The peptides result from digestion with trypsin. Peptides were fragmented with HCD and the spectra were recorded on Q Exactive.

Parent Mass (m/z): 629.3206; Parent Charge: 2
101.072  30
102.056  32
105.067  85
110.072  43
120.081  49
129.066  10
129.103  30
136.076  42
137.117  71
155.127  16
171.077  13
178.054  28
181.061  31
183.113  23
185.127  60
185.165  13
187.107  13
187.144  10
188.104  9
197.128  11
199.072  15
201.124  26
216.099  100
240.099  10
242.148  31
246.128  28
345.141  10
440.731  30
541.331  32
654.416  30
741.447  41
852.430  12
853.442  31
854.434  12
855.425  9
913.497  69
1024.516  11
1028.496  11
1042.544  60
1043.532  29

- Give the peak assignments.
  101.072 imm Q; 102.056 imm E; 185.127 y1+; 188.104 a2+; 199.072 b2-NH3+; 216.099 b2+; 242.148 y2+; 345.141 b3+; 541.331 y5+; 654.416 y6+; 741.447 y7+; 913.497 y9+; 1042.544 y10+

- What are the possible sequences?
  SQEGDSISVIGR(+10.01)
Match confidence: 99%

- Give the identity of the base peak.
  The ion b2+ gives the peak at m/z 216.099; it corresponds to the first 2 residues (SQ), charge 1+.

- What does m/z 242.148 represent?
  The peak at m/z 242.148 is the ion y2+, which here means the last 2 residues (GR), charge 1+.